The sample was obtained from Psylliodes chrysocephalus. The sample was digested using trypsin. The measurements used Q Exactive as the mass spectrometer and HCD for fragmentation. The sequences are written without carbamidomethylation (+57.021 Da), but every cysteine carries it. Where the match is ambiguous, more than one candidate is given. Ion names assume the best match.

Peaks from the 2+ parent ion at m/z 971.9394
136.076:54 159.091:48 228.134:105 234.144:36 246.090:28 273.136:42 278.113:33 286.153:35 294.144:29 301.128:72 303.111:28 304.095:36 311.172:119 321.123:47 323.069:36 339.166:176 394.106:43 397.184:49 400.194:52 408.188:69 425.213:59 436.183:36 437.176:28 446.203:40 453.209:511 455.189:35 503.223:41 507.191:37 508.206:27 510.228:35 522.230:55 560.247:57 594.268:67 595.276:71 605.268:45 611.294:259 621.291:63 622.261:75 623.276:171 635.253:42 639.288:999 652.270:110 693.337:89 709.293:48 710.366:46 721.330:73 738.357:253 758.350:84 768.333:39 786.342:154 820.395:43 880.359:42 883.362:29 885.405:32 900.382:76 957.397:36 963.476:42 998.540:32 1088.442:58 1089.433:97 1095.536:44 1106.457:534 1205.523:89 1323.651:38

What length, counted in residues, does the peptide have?
Length: 19 residues.

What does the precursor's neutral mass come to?
Computed: 1941.864 Da. Method: (m/z − 1.00728) × 2.

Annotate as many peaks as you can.
321.123 y3 +NGM; 652.270 y6 +PAY; 709.293 y7 +G; 880.359 y10 +GGG; 1106.457 y12 +PE; 1205.523 y13 +V; 339.166 b3 +[Gln->pyro-Glu]-QNI; 453.209 b4 +N; 639.288 b5 +W; 738.357 b6 +V; 303.111 y3-H2O; 304.095 y3-NH3; 635.253 y6-NH3; 1088.442 y12-H2O; 1089.433 y12-NH3; 436.183 b4-NH3; 622.261 b5-NH3; 721.330 b6-NH3; 820.395 b7-NH3; 311.172 a3; 425.213 a4; 611.294 a5; 710.366 a6; 228.134 int NI; 273.136 int NW-CO; 278.113 int YN; 286.153 int WV; 301.128 int NW; 446.203 int PAYN; 455.189 int PEGGGG; 503.223 int PAYNG; 136.076 imm Y; 159.091 imm W

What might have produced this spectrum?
{"[Gln->pyro-Glu]-QNINWVVPEGGGGPAYNGM": "secure, 99%"}

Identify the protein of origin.
Electron transfer flavoprotein-ubiquinone oxidoreductase (PSYICH_LOCUS3853, A0A9P0CIP4), residues 579 to 597.

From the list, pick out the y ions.
y3, y6, y7, y10, y12 and y13.

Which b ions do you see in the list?
b3, b4, b5 and b6.

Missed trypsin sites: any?
Missed sites: 0.